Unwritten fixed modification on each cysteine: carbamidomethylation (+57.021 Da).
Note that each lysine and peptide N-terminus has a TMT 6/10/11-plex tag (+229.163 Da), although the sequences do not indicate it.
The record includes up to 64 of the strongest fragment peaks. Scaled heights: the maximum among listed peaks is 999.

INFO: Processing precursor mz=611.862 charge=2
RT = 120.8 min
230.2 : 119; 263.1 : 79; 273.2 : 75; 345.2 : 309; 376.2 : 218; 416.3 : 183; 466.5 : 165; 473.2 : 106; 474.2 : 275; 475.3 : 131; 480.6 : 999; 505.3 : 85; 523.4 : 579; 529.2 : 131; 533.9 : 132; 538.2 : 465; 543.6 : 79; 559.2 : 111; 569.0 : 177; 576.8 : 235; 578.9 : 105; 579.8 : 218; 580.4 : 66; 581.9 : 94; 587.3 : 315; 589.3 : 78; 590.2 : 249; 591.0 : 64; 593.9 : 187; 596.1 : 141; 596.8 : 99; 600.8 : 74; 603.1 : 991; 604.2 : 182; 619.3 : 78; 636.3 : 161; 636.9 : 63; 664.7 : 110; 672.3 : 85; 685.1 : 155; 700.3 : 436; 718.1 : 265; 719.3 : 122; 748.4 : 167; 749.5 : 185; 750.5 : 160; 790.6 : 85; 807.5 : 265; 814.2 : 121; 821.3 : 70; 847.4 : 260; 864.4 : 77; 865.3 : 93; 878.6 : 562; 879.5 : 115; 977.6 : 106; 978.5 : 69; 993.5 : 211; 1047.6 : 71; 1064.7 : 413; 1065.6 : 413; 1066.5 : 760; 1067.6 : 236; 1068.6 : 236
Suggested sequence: DAGNIFK
Confidence: 99%
Calculated monoisotopic mass: 1221.7123 Da
Backbone bonds with an ion: 6 of 6
Species: Rattus norvegicus
Neutral mass: 1221.709 Da
Labelled peaks: 523.4 y2; 636.3 y3; 807.5 y5; 878.6 y6; 345.2 b1; 416.3 b2; 473.2 b3; 587.3 b4; 700.3 b5; 847.4 b6; 505.3 y2-H2O; 619.3 y3-NH3; 376.2 y1 or y4^2+; 603.1 prec-H2O^2+; 879.5 y6 isotope

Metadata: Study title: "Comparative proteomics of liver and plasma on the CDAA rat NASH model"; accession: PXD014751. Species sampled: Rattus norvegicus. Sample details: strain: Han Wistar (RjHan:WI); time: 12 weeks on diet; diet: CDAA and CSAA animals mixed in one TMT plex. Proteins were cut into peptides with trypsin. Acquisition details: instrument Orbitrap Fusion Lumos, fragmentation CID. Fragment tolerance: 0.5 m/z.